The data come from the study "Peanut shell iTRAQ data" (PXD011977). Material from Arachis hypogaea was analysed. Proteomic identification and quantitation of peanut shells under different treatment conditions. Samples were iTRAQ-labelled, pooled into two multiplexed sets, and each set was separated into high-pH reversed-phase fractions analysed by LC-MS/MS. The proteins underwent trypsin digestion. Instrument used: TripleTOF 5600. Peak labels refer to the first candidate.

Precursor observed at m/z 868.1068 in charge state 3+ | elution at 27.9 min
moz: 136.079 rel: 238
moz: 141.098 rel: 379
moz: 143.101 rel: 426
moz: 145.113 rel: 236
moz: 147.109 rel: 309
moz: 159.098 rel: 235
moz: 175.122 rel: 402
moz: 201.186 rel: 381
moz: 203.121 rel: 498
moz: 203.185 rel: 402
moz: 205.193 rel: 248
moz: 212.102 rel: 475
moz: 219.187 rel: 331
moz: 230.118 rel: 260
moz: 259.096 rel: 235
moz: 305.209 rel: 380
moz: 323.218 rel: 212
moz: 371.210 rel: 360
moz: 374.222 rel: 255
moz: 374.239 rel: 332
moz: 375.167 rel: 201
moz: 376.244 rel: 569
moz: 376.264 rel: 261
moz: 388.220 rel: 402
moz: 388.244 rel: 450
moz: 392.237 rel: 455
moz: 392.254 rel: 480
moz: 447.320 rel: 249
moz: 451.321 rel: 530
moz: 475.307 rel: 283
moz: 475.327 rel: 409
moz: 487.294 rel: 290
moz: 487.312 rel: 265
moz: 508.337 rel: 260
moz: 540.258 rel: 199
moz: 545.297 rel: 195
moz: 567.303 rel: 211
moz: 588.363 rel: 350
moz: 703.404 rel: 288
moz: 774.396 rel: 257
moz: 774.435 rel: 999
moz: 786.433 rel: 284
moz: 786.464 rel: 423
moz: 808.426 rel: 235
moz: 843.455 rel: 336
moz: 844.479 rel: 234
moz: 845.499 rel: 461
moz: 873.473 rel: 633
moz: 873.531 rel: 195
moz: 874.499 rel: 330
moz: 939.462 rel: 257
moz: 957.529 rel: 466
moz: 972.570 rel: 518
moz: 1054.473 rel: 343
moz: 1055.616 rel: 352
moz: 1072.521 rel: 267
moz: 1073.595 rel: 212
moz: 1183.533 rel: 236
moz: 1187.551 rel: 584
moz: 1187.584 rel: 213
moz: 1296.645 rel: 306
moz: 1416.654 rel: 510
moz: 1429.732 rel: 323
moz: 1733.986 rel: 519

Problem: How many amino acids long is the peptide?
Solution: It has 22 residues.

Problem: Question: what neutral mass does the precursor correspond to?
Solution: Taking the proton mass 1.00728 off the m/z and then multiplying by 3 gives 2601.299 Da.

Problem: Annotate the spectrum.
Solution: 175.122 y1 +R; 388.220 y3 +NV; 487.294 y4 +V; 786.433 y7 +PTT; 843.455 y8 +G; 957.529 y9 +N; 1072.521 y10 +D; 1187.551 y11 +D; 1416.654 y13 +TQ; 392.237 b1 +(+304.21)-S; 588.363 b3 +PV; 774.435 b5 +EG; 873.473 b6 +V; 972.570 b7 +V; 1073.595 b8 +T; 371.210 y3-NH3; 939.462 y9-H2O; 1055.616 b8-H2O; 845.499 a6; 305.209 intact tag

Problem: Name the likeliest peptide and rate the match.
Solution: (+304.21)-SPVEGVVTLTQDDNGPTTVNVR (confident, 99%)

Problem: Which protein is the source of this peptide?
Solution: Superoxide dismutase [Cu-Zn] (Ahy_A03g016970, A0A445E4U2), residues 66 to 87.

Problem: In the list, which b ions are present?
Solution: b1, b3, b5, b6, b7 and b8.